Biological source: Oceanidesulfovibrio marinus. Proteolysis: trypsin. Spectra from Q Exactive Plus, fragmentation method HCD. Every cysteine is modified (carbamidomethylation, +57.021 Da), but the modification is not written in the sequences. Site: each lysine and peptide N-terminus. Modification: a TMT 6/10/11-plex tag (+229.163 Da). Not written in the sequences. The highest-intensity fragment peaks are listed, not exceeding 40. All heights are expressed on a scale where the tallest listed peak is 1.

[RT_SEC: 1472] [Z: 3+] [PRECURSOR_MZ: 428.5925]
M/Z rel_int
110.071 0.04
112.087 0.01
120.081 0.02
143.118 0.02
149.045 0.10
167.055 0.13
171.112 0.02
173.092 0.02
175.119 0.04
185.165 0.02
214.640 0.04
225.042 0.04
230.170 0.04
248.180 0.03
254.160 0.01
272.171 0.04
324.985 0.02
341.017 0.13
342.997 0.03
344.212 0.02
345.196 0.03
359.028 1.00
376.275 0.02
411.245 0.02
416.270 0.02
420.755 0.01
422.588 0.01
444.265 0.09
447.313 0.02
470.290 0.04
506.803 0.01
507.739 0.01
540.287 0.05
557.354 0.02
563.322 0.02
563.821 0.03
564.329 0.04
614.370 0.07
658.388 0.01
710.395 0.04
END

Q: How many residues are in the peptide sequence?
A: 9 residues long.

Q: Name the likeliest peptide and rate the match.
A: DVLGIERPR 99%

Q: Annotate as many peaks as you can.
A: y1 +R at 175.119 | y2 +P at 272.171 | y3 2+ +R at 214.640 | y7 2+ at 420.755 | y8 2+ +V at 470.290 | b1 +D at 345.196 | b2 +V at 444.265 | b3 +L at 557.354 | b4 +G at 614.370 | b7 2+ +IER at 506.803 | y2-H2O at 254.160 | y3-NH3 at 411.245 | y4-NH3 at 540.287 | y6-NH3 at 710.395 | a2 at 416.270 | precursor-H2O 3+ at 422.588 | imm R-NH3 at 112.087 | tag ion at 230.170

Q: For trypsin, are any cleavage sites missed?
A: Missed cleavages: none.

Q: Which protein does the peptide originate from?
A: Phosphate acyltransferase (plsX, A0A6P1ZE44), residues 187 to 195.